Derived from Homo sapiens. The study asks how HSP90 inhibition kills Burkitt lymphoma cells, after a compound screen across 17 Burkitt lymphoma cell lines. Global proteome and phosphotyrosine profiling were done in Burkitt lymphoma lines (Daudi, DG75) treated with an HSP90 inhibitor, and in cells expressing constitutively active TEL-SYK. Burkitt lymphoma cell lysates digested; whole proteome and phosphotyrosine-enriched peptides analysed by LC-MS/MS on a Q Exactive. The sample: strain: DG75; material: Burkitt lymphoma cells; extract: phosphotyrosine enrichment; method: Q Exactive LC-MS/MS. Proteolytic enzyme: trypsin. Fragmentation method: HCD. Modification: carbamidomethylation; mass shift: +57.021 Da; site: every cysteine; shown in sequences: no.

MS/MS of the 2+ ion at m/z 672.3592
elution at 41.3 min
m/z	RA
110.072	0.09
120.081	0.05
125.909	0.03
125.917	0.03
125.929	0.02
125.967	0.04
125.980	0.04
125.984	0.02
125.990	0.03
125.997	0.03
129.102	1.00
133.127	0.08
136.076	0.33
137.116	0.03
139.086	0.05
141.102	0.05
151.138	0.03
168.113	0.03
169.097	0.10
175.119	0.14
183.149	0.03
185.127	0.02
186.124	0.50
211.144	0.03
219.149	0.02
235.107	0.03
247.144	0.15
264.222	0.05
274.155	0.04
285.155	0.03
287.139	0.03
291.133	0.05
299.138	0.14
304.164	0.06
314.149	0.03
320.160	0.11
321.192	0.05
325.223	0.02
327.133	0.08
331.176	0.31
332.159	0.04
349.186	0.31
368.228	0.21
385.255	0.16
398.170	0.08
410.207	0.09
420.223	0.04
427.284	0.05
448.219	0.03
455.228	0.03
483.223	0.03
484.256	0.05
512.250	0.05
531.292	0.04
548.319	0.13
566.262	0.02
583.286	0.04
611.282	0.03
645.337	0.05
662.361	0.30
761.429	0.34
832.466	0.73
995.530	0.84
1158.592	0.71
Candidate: GKYYAVNYPLR
Match confidence: confident
Close rivals: none found
Modifications: none | Calculated monoisotopic mass: 1342.7034 Da | Matched intensity: 71% | Backbone bonds with an ion: 8 of 10
Identified fragments:
175.119: y1
385.255: y3
548.319: y4
662.361: y5
761.429: y6
832.466: y7
995.530: y8
1158.592: y9
186.124: b2
349.186: b3
512.250: b4
583.286: b5
368.228: y3-17
531.292: y4-17
645.337: y5-17
168.113: b2-18
169.097: b2-17
331.176: b3-18
332.159: b3-17
566.262: b5-17
321.192: a3
484.256: a4
183.149: int. PL-28
211.144: int. PL
235.107: int. YA
285.155: int. AVN
299.138: int. YY-28
327.133: int. YY
398.170: int. YYA
448.219: int. YAVN
455.228: int. KYY
136.076: Imm-Y